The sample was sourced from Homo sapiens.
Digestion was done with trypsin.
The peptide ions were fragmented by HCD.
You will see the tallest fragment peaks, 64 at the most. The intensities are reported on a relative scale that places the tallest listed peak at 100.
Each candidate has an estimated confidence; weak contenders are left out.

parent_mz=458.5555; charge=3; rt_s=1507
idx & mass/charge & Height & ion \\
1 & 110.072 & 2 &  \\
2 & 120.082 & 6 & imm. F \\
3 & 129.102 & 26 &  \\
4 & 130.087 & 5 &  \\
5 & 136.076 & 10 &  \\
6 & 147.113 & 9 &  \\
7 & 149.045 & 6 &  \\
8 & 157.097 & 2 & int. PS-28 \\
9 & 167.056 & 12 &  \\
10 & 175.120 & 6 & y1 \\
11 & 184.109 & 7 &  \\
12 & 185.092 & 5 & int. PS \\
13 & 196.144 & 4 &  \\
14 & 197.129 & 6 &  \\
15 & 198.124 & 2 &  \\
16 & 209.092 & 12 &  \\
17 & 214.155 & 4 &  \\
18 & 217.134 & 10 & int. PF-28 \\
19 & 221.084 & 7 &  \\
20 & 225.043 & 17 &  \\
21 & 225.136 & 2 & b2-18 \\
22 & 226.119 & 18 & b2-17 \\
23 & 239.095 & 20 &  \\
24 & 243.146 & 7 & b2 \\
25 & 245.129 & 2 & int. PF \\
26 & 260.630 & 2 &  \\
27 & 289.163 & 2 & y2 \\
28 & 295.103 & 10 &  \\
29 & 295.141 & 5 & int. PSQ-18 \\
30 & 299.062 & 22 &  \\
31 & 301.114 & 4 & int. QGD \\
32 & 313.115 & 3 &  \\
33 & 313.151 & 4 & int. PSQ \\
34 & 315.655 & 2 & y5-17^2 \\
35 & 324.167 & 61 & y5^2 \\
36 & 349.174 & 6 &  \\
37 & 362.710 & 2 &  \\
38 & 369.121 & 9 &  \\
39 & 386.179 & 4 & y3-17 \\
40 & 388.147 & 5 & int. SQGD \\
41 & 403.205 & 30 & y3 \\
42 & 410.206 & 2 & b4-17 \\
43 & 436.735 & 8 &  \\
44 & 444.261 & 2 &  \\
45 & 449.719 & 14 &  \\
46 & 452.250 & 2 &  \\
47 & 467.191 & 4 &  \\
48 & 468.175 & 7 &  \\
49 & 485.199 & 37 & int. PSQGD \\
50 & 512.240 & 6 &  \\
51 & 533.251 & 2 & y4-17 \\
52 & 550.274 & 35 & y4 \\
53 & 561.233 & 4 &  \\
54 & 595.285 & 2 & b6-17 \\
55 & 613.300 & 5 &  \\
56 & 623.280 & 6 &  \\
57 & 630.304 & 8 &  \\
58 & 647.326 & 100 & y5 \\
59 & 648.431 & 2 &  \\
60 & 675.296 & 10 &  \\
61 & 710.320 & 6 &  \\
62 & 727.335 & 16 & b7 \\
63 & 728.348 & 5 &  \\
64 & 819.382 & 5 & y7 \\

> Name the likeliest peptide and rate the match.
#1 NKPSQGDPFNNR	strong

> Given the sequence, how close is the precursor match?
Calculation gives m/z 458.5567, hence an error of -2.7 ppm.

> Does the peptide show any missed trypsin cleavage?
No.

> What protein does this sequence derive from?
S phase cyclin A-associated protein in the endoplasmic reticulum (SCAPER, Q9BY12), residues 1087 to 1098.

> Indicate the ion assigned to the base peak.
m/z 647.326 represents y5, namely the last 5 residues (PFNNR), charge 1+.